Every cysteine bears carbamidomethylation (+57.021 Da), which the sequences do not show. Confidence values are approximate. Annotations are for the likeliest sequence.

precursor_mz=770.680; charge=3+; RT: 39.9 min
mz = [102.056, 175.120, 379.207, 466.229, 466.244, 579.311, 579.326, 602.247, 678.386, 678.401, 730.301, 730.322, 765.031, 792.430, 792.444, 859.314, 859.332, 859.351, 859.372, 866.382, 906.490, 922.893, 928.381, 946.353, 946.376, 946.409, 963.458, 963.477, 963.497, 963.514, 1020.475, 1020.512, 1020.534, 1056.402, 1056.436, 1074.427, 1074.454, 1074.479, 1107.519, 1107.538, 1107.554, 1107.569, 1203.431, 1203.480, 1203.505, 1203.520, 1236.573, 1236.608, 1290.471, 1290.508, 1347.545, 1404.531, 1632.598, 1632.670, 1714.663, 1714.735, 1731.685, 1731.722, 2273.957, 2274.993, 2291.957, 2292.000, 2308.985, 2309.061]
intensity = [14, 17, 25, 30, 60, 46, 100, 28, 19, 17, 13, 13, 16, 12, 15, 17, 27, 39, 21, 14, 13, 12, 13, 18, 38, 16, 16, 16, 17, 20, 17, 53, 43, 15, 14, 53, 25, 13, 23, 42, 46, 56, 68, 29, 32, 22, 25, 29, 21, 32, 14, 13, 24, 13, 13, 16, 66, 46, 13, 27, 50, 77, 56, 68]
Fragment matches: immonium E (102.056), y1 (175.120), y3 (379.207), y4 (466.244), y5 (579.326), b10^2+ (602.247), y6 (678.386), b6 (730.301), y7 (792.430), b7 (859.351), y8 (906.490), b17^2+ (922.893), b8-18 (928.381), b8 (946.376), y9 (963.497), y10 (1020.512), b9-18 (1056.436), b9 (1074.427), y11 (1107.554), b10 (1203.480), y12 (1236.608), b11 (1290.508), b12 (1347.545), b13 (1404.531), b16-17 (1714.663), b16 (1731.722)
Proposed peptide: GEREEEESQESGGNNVLSGFR (prob. 99%)
PTMs: none
Explained intensity: 41%
Cleavages seen: 14 of 20
Observed mass: 2309.018 Da

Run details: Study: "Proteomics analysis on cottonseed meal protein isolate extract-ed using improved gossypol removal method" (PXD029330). Species sampled: Gossypium hirsutum. Alkaline protein extraction and acid precipitation, then 0.34 M phosphoric acid in 95% ethanol gossypol removal. Filter-based trypsin digestion. Nano-LC C18, 75 min gradient, TripleTOF 6600 data-dependent acquisition, top 30 precursors. Sample details: material: cottonseed meal protein isolate; treatment: gossypol removal (phosphoric acid in ethanol). Peptides were generated by digestion with trypsin. What were the spectra measured on? TripleTOF 6600.